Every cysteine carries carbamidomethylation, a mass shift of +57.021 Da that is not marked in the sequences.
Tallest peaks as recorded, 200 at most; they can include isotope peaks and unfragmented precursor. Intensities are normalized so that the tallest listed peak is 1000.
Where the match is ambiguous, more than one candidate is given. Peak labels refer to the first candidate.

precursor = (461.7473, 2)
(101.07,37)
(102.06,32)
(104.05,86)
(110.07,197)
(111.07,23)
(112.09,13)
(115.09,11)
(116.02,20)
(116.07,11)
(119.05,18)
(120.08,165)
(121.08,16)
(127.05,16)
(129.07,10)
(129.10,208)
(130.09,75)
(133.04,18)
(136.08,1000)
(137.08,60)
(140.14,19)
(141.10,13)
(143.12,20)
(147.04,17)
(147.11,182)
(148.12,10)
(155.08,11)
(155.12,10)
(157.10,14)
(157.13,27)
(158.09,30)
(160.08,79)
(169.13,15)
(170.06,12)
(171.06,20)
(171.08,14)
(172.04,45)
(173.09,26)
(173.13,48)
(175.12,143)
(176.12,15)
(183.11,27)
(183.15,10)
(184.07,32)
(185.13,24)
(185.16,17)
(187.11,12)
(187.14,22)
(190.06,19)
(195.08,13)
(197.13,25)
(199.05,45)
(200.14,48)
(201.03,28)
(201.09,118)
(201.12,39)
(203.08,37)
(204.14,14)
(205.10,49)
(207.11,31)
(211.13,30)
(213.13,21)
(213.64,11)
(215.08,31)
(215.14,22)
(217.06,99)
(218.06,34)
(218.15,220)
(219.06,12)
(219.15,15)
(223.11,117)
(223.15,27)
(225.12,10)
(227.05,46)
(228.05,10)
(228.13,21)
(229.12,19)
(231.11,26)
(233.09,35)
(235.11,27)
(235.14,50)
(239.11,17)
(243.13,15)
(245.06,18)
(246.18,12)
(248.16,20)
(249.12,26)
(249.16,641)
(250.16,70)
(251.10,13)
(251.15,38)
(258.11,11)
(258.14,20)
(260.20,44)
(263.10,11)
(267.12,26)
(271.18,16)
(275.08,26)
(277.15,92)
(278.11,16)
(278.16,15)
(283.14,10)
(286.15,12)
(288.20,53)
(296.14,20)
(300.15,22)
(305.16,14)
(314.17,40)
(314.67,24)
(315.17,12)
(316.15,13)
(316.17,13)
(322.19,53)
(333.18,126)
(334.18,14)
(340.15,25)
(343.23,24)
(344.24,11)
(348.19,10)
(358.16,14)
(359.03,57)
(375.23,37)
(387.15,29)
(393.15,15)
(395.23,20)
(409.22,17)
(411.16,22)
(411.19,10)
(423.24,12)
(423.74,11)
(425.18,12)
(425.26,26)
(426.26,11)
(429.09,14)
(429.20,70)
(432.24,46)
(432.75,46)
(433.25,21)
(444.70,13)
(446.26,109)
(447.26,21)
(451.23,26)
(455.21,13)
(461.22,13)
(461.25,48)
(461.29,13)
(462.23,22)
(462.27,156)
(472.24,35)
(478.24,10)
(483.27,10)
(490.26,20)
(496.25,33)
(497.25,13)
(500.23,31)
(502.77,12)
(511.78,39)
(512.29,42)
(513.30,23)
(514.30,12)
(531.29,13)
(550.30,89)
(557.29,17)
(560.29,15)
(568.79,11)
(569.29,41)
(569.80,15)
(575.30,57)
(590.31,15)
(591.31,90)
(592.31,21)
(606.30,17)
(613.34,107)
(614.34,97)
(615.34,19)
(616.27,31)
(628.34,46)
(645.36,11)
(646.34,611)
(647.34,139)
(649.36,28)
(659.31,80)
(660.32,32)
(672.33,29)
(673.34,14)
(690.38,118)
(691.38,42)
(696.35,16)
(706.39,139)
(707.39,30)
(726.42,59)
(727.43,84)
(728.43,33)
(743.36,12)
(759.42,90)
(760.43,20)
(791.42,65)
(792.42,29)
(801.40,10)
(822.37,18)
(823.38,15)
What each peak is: y1 (147.11); y2 (218.15); y3 (333.18); y4 (446.26); y5 (575.30); y6 (646.34); y7 (759.42); b2 (277.15); b3 (348.19); b5 (590.31); y1-H2O (129.10); y1-NH3 (130.09); y2-H2O (200.14); y2-NH3 (201.12); y3-H2O (315.17); y3-NH3 (316.15); y5-H2O (557.29); a2 (249.16); int(IA-CO) (157.13); int(AE-CO) (173.09); int(IA) (185.13); int(AE) (201.09); int(EL-CO) (215.14); int(EL-H2O) (225.12); int(LD) (229.12); int(EL) (243.13); int(LDA) (300.15); int(IAE) (314.17); int(ELD-H2O) (340.15); int(ELD) (358.16); int(AELD) (429.20); immonium E (102.06); immonium Y (136.08); immonium Y+i (137.08); y1+i (148.12); y2+i (219.15); a2+i (250.16); b2+i (278.16); y3+i (334.18); y4+i (447.26); y6+i (647.34); y7+i (760.43)
Plausible peptides:
  YIAELDAK (0.99)
Mods: none
Formula: C42H67N9O14
Calculated mass: 921.4807 Da
Error: -0.8 ppm
Matched intensity: 46%
Bond coverage: 7 of 7
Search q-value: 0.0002
From protein: ATP-citrate synthase (LOC116302957, A0A6P8IMK3)
Neutral mass: 921.480 Da

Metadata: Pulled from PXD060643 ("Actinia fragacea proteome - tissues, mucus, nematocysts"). Taxon: Actinia fragacea. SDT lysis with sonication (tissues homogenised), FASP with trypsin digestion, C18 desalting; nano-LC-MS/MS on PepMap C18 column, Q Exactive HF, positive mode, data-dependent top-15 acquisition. Sample conditions: material: nematocysts; extract: SDT buffer protein extract, trypsin digest. The digestion used trypsin. Instrument: Q Exactive HF.